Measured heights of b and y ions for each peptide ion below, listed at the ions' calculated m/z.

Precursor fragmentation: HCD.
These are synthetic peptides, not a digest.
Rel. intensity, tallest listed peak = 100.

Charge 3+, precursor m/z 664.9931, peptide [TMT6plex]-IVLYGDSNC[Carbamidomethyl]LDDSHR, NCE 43
175.1190 ... 52 y1
312.1779 ... 10 y2
343.2543 ... 59 b1
399.2099 ... 59 y3
442.3227 ... 100 b2
514.2368 ... 28 y4
555.4067 ... 94 b3
629.2638 ... 29 y5
718.4701 ... 20 b4
742.3478 ... 16 y6
775.4915 ... 10 b5
890.5185 ... 19 b6
902.3785 ... 7 y7
977.5505 ... 7 b7
1016.4214 ... 4 y8

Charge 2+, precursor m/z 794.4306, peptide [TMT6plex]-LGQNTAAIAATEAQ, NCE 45
147.0764 ... 40 y1
218.1135 ... 20 y2
343.2543 ... 18 b1
400.2757 ... 13 b2
528.3343 ... 31 b3
642.3773 ... 34 b4
743.4249 ... 39 b5
814.4620 ... 72 b6
885.4991 ... 100 b7
998.5832 ... 13 b8
1069.6204 ... 6 b9

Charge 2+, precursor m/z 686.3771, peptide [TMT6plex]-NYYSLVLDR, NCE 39
175.1190 ... 100 y1
290.1459 ... 7 y2
344.2131 ... 29 b1
403.2299 ... 6 y3
502.2984 ... 5 y4
507.2765 ... 22 b2
615.3824 ... 4 y5
670.3398 ... 17 b3
702.4145 ... 11 y6
757.3718 ... 34 b4
865.4778 ... 12 y7
870.4559 ... 38 b5
969.5243 ... 21 b6
1028.5411 ... 12 y8
1082.6084 ... 3 b7
1197.6353 ... 17 b8

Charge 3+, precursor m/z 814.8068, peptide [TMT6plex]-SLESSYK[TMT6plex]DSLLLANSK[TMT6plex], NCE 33
317.2022 ... 23 b1
376.2757 ... 31 y1
430.2863 ... 15 b2
463.3078 ... 38 y2
559.3289 ... 23 b3
577.3507 ... 46 y3
627.3607 ... 15 b7^2
648.3878 ... 62 y4
684.8742 ... 100 b8^2
728.3902 ... 38 b9^2
733.3929 ... 8 b5
761.4719 ... 46 y5
784.9323 ... 69 b10^2
841.4743 ... 77 b11^2
874.5559 ... 23 y6
898.0163 ... 31 b12^2
899.0297 ... 15 y12^2
933.5349 ... 15 b13^2
942.5458 ... 15 y13^2
990.5563 ... 8 b14^2
1063.6091 ... 8 y15^2
1074.6720 ... 23 y8

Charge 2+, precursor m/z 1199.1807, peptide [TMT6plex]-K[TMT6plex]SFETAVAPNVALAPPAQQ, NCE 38
147.0764 ... 2 y1
275.1350 ... 4 y2
346.1721 ... 2 y3
443.2249 ... 18 y4
540.2776 ... 100 y5
587.4281 ... 9 b1
674.4601 ... 3 b2
695.4108 ... 1 b9^2
752.4322 ... 10 b10^2
801.9664 ... 6 b11^2
821.5286 ... 3 b3
837.4850 ... 5 b12^2
950.5712 ... 6 b4
1051.6188 ... 7 b5
1122.6559 ... 18 b6
1221.7244 ... 23 b7
1292.7615 ... 23 b8
1503.8572 ... 2 b10
1602.9255 ... 1 b11
1673.9626 ... 2 b12
1787.0468 ... 1 b13

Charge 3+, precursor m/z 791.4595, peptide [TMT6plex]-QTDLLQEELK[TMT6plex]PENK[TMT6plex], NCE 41
358.2288 ... 31 b1
376.2757 ... 26 y1
459.2765 ... 10 b2
490.3187 ... 25 y2
537.3396 ... 7 y5^2
574.3034 ... 88 b3
593.8817 ... 6 y6^2
619.3613 ... 8 y3
658.4030 ... 3 y7^2
687.3875 ... 44 b4
716.4140 ... 100 y4
722.9242 ... 2 y8^2
786.9535 ... 3 y9^2
800.4716 ... 29 b5
828.9822 ... 9 b10^2
843.4955 ... 2 y10^2
900.0376 ... 3 y11^2
928.5301 ... 17 b6
942.0300 ... 1 b12^2
1008.0749 ... 2 y13^2
1057.5728 ... 12 b7
1073.6719 ... 5 y5
1186.6154 ... 15 b8
1299.6993 ... 9 b9
1315.7986 ... 2 y7
1444.8412 ... 2 y8

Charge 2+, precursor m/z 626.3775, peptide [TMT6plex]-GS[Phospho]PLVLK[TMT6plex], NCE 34
287.1917 ... 20 b1
376.2757 ... 51 y1
454.1900 ... 44 b2
489.3598 ... 44 y2
588.4282 ... 22 y3
664.3268 ... 5 b4
701.5123 ... 4 y4
763.3953 ... 8 b5
798.5651 ... 100 y5
876.4793 ... 3 b6

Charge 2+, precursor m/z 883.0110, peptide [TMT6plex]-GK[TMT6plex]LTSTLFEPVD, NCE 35
233.1132 ... 19 y2
287.1917 ... 1 b1
330.1660 ... 66 y3
459.2086 ... 3 y4
523.8342 ... 67 b6^2
580.3762 ... 100 b7^2
644.4496 ... 8 b2
653.9104 ... 63 b8^2
718.4317 ... 85 b9^2
757.5336 ... 8 b3
766.9581 ... 18 b10^2
816.4922 ... 2 b11^2
858.5813 ... 5 b4
945.6133 ... 6 b5
1046.6610 ... 15 b6
1159.7451 ... 18 b7
1306.8135 ... 15 b8
1435.8561 ... 18 b9